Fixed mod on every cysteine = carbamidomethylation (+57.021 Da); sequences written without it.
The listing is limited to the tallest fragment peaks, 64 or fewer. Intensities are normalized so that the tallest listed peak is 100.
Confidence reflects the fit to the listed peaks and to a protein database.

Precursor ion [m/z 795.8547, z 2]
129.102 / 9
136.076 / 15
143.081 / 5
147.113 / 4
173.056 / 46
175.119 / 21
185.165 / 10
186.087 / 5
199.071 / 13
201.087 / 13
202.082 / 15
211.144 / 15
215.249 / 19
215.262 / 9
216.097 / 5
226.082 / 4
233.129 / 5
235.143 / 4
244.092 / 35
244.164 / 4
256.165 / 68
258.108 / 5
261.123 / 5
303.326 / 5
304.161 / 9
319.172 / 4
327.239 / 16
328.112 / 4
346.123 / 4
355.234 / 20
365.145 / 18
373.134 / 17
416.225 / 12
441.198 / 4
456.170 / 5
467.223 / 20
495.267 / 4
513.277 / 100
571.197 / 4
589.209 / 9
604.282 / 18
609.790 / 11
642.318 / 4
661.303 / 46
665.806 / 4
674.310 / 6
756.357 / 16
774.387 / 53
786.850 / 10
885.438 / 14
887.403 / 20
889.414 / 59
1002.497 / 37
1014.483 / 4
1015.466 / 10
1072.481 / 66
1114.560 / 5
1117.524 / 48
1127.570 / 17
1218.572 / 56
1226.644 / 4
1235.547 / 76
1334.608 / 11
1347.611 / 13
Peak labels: 175.119 = y1 +R; 304.161 = y2 +E; 467.223 = y3 +Y; 604.282 = y4 +H; 661.303 = y5 +G; 774.387 = y6 +L; 889.414 = y7 +D; 1002.497 = y8 +L; 1117.524 = y9 +D; 1218.572 = y10 +T; 609.790 = y10(2+); 1347.611 = y11 +E; 674.310 = y11(2+); 173.056 = b2 +DG; 244.092 = b3 +A; 373.134 = b4 +E; 589.209 = b6 +TD; 226.082 = b3-18; 456.170 = b5-18; 571.197 = b6-18; 216.097 = a3; 786.850 = parent-18(2+); 201.087 = int(AE); 258.108 = int(GAE); 328.112 = int(ETD-18); 346.123 = int(ETD); 136.076 = Y immonium
Possible identities:
- DGAETDLDLGHYER (highly likely)
- DGAETDLDIGHYER (less likely)
Leucine and isoleucine cannot be told apart here.
PTMs: none; Molecular formula: C66H99N19O27; Matched intensity: 48%; Bond coverage: 12 of 13; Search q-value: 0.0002; Neutral mass: 1589.695 Da; Order not shown by the fragments: D1-G2

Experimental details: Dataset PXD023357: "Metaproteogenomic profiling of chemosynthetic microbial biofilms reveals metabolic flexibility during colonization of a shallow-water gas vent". Sample conditions: organism: microbial mat metagenome (Epsilon- and Gammaproteobacteria); material: filamentous microbial biofilm; setting: shallow-water marine gas vent, about 3 m depth; extract: total protein, Laemmli buffer and urea, in-gel trypsin digest; method: label-free nanoLC-MS/MS, C18, Q Exactive HF, data-dependent acquisition. Protein digestion was performed with trypsin.